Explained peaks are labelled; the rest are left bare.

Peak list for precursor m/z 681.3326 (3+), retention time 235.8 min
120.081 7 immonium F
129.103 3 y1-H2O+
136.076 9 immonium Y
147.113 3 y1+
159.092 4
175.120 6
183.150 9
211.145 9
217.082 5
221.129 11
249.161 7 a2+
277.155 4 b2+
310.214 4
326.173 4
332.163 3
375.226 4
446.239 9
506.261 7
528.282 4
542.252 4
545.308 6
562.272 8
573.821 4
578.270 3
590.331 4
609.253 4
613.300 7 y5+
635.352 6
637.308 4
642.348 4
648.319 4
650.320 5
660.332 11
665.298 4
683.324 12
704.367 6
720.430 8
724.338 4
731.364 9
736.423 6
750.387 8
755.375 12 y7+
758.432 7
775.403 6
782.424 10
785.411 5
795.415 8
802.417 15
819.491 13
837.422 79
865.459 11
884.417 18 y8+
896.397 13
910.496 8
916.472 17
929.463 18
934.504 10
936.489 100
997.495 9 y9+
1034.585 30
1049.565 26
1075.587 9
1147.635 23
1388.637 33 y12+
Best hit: YLYTLFDELEAAHEEAK
Probability correct: 0.90
Modified residues: none
Chemical formula: C94H136N20O31
Calculated monoisotopic mass: 2040.9680 Da
Bonds covered: 7 of 16
Observed mass: 2040.976 Da
Stretches of unproven order: Y1-L2, Y3-L5, F6-E8, H13-A16

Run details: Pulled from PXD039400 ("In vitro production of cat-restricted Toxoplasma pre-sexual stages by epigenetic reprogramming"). The study's record names Homo sapiens and Toxoplasma gondii RH. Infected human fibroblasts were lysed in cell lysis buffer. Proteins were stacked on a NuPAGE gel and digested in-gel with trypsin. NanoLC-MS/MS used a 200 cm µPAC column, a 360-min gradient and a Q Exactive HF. Sample details: strain: RH AP2XII-1 mAID / AP2XI-2 mAID; material: infected human foreskin fibroblast cells; genotype: AP2XII-1 and AP2XI-2 conditional double knockdown (auxin-inducible degron); treatment: indole-3-acetic acid (AP2 depletion); time: 48 h; medium: DMEM with 10% fetal bovine serum. Protein cleavage by trypsin. The instrument used was Q Exactive HF.